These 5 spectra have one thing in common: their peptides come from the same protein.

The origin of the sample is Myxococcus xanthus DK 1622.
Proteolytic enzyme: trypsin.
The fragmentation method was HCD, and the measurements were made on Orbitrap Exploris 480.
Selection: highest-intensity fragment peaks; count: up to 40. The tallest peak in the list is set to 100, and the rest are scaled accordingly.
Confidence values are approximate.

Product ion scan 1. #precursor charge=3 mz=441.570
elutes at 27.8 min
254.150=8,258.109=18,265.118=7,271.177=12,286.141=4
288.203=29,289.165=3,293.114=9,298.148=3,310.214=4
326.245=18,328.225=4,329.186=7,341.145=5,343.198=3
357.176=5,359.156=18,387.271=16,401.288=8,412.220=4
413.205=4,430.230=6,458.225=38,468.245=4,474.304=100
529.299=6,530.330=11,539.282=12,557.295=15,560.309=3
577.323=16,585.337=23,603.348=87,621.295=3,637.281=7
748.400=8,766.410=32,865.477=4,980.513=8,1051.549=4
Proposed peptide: VTAADVYESVIR (99%)
Peak annotations: 254.150 b3-H2O, 258.109 internal AAD, 265.118 internal YE-CO, 271.177 y2-NH3, 286.141 internal ADV, 288.203 y2, 293.114 internal YE, 343.198 b4, 357.176 internal AADV, 359.156 internal TAAD, 387.271 y3, 430.230 a5, 458.225 b5, 474.304 y4, 529.299 a6, 539.282 b6-H2O, 557.295 b6, 585.337 y5-H2O, 603.348 y5, 748.400 y6-H2O, 766.410 y6, 865.477 y7, 980.513 y8, 1051.549 y9

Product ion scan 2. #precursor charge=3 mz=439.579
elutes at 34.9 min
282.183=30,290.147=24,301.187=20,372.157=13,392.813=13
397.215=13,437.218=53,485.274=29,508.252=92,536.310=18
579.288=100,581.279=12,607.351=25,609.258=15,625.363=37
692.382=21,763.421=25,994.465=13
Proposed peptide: ELTPLALAAFDR (99%)
Peak annotations: 282.183 internal PLA, 290.147 y2, 437.218 y3, 508.252 y4, 536.310 b5-H2O, 579.288 y5, 607.351 b6-H2O, 625.363 b6, 692.382 y6, 763.421 y7

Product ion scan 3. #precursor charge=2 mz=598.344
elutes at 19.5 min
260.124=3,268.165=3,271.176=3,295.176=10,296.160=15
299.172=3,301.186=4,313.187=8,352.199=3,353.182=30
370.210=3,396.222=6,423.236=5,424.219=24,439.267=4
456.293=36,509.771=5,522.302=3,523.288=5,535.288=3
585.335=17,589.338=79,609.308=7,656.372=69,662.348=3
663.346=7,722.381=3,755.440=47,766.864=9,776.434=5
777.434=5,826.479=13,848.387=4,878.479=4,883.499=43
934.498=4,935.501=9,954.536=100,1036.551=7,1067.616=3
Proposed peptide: QIAGAVAEPALR (99%)
Peak annotations: 271.176 y2-NH3, 295.176 b3-H2O, 296.160 b3-NH3, 299.172 internal AGAV, 313.187 b3, 352.199 b4-H2O, 353.182 b4-NH3, 370.210 b4, 423.236 b5-H2O, 424.219 b5-NH3, 439.267 y4-NH3, 456.293 y4, 522.302 b6-H2O, 523.288 b6-NH3, 585.335 y5, 589.338 precursor-H2O^2+, 656.372 y6, 722.381 b8-H2O, 755.440 y7, 826.479 y8, 883.499 y9, 954.536 y10, 1067.616 y11

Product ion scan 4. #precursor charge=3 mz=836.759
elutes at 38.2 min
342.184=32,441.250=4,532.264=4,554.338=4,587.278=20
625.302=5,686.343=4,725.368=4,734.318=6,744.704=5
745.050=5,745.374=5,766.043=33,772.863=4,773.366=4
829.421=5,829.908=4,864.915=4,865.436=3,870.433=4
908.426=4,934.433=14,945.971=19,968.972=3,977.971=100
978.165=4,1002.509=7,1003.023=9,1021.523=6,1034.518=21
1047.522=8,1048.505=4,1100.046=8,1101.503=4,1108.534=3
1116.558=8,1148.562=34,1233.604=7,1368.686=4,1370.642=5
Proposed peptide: VLPMLPEALSSHWLSLM[+15.9949]PGEER (99%)
Peak annotations: 342.184 internal LPM, 441.250 b4, 554.338 b5, 587.278 y5, 734.318 y6, 766.043 y20^3+, 772.863 y13^2+, 773.366 y13^2+ iso1, 864.915 y15^2+, 870.433 y8-CH4SO, 934.433 y8, 945.971 y17-CH4SO^2+, 968.972 y17-H2O^2+, 977.971 y17^2+, 1002.509 y18-CH4SO^2+, 1034.518 y18^2+, 1047.522 y9, 1100.046 y19^2+, 1116.558 y20-CH4SO^2+, 1148.562 y20^2+, 1233.604 y10, 1370.642 y11

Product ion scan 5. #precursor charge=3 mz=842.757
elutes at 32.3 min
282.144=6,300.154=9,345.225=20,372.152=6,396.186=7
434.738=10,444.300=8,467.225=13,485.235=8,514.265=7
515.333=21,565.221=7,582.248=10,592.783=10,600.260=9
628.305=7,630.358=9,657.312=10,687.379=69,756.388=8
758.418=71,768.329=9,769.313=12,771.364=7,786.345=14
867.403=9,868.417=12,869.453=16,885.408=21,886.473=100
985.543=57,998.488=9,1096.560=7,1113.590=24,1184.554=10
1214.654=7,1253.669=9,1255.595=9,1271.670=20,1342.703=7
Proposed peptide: EVANADWVLDAAGTQVQAGDAVVAR (99%)
Peak annotations: 282.144 b3-H2O, 300.154 b3, 345.225 y3, 372.152 internal ANAD, 396.186 b4-H2O, 434.738 y9-H2O^2+, 444.300 y4, 467.225 b5-H2O, 485.235 b5, 514.265 internal DWVL, 515.333 y5, 582.248 b6-H2O, 600.260 b6, 630.358 y6, 687.379 y7, 756.388 y16-NH3^2+, 758.418 y8, 768.329 b7-H2O, 769.313 b7-NH3, 786.345 b7, 867.403 b8-H2O, 869.453 y9-NH3, 885.408 b8, 886.473 y9, 985.543 y10, 998.488 b9, 1096.560 y11-NH3, 1113.590 y11, 1184.554 b11, 1214.654 y12, 1253.669 y13-H2O, 1255.595 b12, 1271.670 y13, 1342.703 y14

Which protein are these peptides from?
exoribonuclease II (MXAN_0024, Q1DGB6).

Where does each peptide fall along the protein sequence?
EVANADWVLDAAGTQVQAGDAVVAR (98-122), VLPMLPEALSSHWLSLMPGEER (246-267), VTAADVYESVIR (282-293), ELTPLALAAFDR (430-441), QIAGAVAEPALR (442-453).

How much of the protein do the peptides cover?
Coverage by residue: 83 of 631 (13%).